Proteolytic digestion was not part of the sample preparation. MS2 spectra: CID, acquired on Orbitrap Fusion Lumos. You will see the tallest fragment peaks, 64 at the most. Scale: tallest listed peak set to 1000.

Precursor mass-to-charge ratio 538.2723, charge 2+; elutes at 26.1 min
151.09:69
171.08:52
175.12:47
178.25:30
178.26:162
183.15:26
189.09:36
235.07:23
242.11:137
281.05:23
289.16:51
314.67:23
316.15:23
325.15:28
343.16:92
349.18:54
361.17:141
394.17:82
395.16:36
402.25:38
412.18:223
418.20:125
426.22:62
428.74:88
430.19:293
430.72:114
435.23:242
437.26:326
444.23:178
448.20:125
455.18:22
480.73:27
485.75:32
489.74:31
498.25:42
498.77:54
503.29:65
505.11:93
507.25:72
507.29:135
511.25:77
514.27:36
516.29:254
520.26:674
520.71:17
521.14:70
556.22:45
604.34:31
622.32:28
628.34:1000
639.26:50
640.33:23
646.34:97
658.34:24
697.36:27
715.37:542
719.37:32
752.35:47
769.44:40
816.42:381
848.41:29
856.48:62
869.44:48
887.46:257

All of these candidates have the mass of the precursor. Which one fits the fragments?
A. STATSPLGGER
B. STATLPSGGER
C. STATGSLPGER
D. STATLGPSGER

The answer is A. b and y ions matched in the spectrum: 11 for A, 9 for B, 8 for C and 8 for D.

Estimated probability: 0.99
Fragment ions: y1 +R = 175.12 | y4 +GGE = 418.20 | y6 +PL = 628.34 | y6^2+ = 314.67 | y8 +TS = 816.42 | y9 +A = 887.46 | y9^2+ = 444.23 | b2 +ST = 189.09 | b4 +AT = 361.17 | b5 +S = 448.20 | b7 +PL = 658.34 | y5-17 = 514.27 | y7-18^2+ = 349.18 | y9-18 = 869.44 | y9-18^2+ = 435.23 | y10-18^2+ = 485.75 | b2-18 = 171.08 | b3-18 = 242.11 | b4-18 = 343.16 | b5-18 = 430.19 | b7-18 = 640.33